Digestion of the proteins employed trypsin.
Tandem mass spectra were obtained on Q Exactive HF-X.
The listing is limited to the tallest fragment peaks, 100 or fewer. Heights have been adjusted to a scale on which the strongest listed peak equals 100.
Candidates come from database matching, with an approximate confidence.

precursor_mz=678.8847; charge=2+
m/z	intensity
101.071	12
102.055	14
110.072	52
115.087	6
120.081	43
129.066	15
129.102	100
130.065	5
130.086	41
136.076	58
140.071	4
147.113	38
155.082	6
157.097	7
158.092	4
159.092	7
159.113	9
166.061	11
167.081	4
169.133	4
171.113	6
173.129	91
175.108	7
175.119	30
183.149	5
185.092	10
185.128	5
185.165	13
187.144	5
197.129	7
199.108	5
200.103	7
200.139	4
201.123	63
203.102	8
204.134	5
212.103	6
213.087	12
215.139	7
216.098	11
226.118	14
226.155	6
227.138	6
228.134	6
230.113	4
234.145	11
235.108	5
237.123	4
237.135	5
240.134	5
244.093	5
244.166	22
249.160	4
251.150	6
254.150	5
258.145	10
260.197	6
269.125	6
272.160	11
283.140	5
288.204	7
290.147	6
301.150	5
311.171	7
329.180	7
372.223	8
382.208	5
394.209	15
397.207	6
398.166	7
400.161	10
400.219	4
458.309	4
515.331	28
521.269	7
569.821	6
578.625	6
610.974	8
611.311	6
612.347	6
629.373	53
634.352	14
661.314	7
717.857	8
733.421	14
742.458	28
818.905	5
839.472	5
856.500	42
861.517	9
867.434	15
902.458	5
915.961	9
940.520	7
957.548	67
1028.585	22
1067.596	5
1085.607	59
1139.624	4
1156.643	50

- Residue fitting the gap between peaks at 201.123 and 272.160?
  gap=71.037; residue=alanine (A); residue mass=71.037

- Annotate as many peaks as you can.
  101.071 = internal AG-CO | 129.066 = internal AG | 158.092 = y1-NH3 | 171.113 = internal GL | 173.129 = a2 | 175.119 = y1 | 185.128 = internal LA | 200.103 = internal AGA | 200.139 = internal NL-CO | 201.123 = b2 | 212.103 = internal GAT-H2O | 216.098 = internal TN | 228.134 = internal NL | 230.113 = internal GAT | 244.166 = a3 | 254.150 = b3-H2O | 272.160 = b3 | 288.204 = y2 | 301.150 = internal AGAT | 311.171 = b4-H2O | 329.180 = b4 | 372.223 = a5 | 382.208 = b5-H2O | 400.219 = b5 | 458.309 = y4 | 515.331 = y5 | 569.821 = y12-H2O++ | 612.347 = y6-NH3 | 629.373 = y6 | 742.458 = y7 | 839.472 = y8-NH3 | 856.500 = y8 | 940.520 = y9-NH3 | 957.548 = y9 | 1028.585 = y10 | 1067.596 = y11-H2O | 1085.607 = y11 | 1139.624 = y12-NH3 | 1156.643 = y12

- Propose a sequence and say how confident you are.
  {"SLAGATNLNGGLLR": "99%"}

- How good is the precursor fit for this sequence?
  From the calculated m/z, 678.8833, an error of +2.0 ppm follows.

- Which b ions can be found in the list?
  b2, b3, b4 and b5.